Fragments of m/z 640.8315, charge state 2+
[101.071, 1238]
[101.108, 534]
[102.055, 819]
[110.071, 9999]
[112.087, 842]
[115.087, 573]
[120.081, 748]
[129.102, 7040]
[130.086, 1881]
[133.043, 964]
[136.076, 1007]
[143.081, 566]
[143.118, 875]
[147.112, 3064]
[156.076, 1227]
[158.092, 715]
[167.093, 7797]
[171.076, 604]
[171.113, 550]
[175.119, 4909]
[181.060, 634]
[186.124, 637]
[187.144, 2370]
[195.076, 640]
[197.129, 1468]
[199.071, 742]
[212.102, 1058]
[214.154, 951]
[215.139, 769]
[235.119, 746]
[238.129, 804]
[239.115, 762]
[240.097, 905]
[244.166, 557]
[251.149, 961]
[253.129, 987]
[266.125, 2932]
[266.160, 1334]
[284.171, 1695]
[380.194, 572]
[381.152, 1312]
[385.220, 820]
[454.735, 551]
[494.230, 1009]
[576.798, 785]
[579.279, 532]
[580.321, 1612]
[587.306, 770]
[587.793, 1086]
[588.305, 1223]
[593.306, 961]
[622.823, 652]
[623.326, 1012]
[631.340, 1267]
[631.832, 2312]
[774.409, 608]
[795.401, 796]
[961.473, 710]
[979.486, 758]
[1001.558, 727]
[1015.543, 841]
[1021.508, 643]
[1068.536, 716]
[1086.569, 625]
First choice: [Carbamidomethyl]-HADIVTTTTHK
P(correct): 0.55
Lower-ranked matches: H[Carbamidomethyl]ADIVTTTTHK (0.35)
The fragments leave the site open.
Protein: Serine hydroxymethyltransferase, mitochondrial (SHMT2, P34897) | Protein's organism: Homo sapiens | Observed mass: 1279.648 Da
Peaks accounted for, assuming the first:
m/z 110.071: imm. H
m/z 167.093: a1
m/z 129.102: y1-H2O
m/z 147.112: y1
m/z 266.125: b2
m/z 631.832: parent-H2O++
m/z 130.086: y1-NH3
m/z 284.171: y2
m/z 266.160: y2-H2O
m/z 381.152: b3
m/z 494.230: b4
m/z 593.306: b5
m/z 1015.543: y9
m/z 385.220: y3
m/z 238.129: a2
m/z 795.401: b7
m/z 587.306: y5
m/z 239.115: int TH
m/z 979.486: b9-H2O
m/z 1086.569: y10
m/z 101.108: imm. K

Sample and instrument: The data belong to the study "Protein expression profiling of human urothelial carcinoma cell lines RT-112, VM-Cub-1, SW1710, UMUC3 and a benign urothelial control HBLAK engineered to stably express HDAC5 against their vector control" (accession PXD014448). Sample: Homo sapiens. Experimental condition: strain: VM-CUB-1; material: cultured cells; genotype: empty vector control; health: urothelial carcinoma; medium: DMEM GlutaMAX with 10% fetal calf serum. The proteins were cleaved with trypsin. These are HCD spectra acquired on Q Exactive.